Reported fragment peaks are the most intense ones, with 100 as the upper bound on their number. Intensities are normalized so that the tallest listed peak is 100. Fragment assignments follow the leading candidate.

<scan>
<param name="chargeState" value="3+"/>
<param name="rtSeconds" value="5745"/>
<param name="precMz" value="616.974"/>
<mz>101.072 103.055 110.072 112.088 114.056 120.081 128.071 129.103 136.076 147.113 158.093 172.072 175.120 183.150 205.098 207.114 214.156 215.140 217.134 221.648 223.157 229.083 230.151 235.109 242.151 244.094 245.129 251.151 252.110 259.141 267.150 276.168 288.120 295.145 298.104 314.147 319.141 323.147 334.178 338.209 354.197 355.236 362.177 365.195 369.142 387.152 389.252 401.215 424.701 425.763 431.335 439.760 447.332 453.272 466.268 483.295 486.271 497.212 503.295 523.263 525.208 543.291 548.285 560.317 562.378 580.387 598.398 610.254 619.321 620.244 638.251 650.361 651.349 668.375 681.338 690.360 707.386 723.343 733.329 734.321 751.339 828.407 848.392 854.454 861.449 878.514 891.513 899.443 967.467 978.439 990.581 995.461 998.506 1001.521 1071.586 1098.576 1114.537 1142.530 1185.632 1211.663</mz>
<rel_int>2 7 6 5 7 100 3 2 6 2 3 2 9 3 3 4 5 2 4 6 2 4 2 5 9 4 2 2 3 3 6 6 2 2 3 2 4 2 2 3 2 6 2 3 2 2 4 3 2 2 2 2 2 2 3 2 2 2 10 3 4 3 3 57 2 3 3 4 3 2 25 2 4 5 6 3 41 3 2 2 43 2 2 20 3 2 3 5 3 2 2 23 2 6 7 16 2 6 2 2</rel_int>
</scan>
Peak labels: y1 175.120; y2 276.168; y3 389.252; y4 503.295; y5 560.317; y6 707.386; y6++ 354.197; y7 854.454; y8 1001.521; y9 1098.576; y10 1211.663; b1 114.056; b2 229.083; b4 387.152; b6 638.251; b7 751.339; b8 848.392; b8++ 424.701; b9 995.461; b10 1142.530; y1-NH3 158.093; y2-NH3 259.141; y4-NH3 486.271; y5-NH3 543.291; y6-NH3 690.360; b3-H2O 298.104; b4-H2O 369.142; b6-H2O 620.244; b7-H2O 733.329; b9-NH3 978.439; a3 288.120; a7 723.343; a9 967.467; a10 1114.537; int(GN) 172.072; int(FG) 205.098; int(IT) 215.140; int(PF-CO) 217.134; int(HL-CO) 223.157; int(PF) 245.129; int(HL) 251.151; int(NH) 252.110; int(FF-CO) 267.150; int(FF) 295.145; int(FGN) 319.141; int(ANH) 323.147; int(NHL) 365.195; imm(H) 110.072; imm(R-NH3) 112.088; imm(F) 120.081
Peptide matches:
  [+42.0106]-ADSANHLPFFFGNITR (almost certain)
Elemental formula: C85H121N23O24
Theoretical neutral mass: 1847.8955 Da
Explained intensity: 74%
Backbone bonds with an ion: 13 of 15
From protein: Tyrosine-protein kinase SYK (SYK, P43405)
Location: 7-22
Protein's organism: Homo sapiens
Measured neutral mass: 1847.900 Da

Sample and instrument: The material is from Homo sapiens. Experimental condition: material: kidney tissue; method: LC-MS/MS, Q Exactive HF. MS2 fragmentation method: HCD.